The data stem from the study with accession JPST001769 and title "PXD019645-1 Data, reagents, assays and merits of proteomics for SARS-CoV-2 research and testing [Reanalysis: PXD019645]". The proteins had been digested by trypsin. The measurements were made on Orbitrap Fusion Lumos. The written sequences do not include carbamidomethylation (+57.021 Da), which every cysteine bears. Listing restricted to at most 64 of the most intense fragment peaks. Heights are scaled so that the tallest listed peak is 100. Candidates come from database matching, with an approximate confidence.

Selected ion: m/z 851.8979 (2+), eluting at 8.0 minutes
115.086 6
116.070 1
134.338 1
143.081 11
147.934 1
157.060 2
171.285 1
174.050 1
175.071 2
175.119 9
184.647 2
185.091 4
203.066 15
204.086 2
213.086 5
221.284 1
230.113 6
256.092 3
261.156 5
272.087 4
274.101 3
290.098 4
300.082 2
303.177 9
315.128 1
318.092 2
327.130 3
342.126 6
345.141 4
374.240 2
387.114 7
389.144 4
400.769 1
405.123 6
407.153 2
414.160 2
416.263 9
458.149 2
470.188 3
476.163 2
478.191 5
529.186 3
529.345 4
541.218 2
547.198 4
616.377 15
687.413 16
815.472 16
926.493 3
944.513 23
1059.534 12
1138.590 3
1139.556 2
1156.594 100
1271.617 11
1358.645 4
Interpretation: AASDSDPDEQASLLQR
Reliability: confident
Matched intensity: 87% | Bond coverage: 14 of 15 | Residues whose order the peaks leave open: none
Fragment matches:
| m/z | ion |
|---|---|
| 175.12 | y_1 |
| 303.18 | y_2 |
| 416.26 | y_3 |
| 529.35 | y_4 |
| 616.38 | y_5 |
| 687.41 | y_6 |
| 815.47 | y_7 |
| 944.51 | y_8 |
| 1059.53 | y_9 |
| 1156.59 | y_10 |
| 1271.62 | y_11 |
| 1358.65 | y_12 |
| 143.08 | b_2 |
| 230.11 | b_3 |
| 345.14 | b_4 |
| 547.20 | b_6 |
| 1138.59 | y_10-H2O |
| 327.13 | b_4-H2O |
| 414.16 | b_5-H2O |
| 529.19 | b_6-H2O |
| 115.09 | a_2 |
| 175.07 | int(SD-CO) |
| 185.09 | int(DP-CO) |
| 203.07 | int(SD) |
| 213.09 | int(DP) |
| 256.09 | int(ASD-H2O) |
| 272.09 | int(SDS-H2O) |
| 274.10 | int(ASD) |
| 290.10 | int(SDS) |
| 300.08 | int(DSD-H2O) |
| 318.09 | int(DSD) |
| 342.13 | int(PDE) |
| 405.12 | int(SDSD) |
| 470.19 | int(PDEQ) |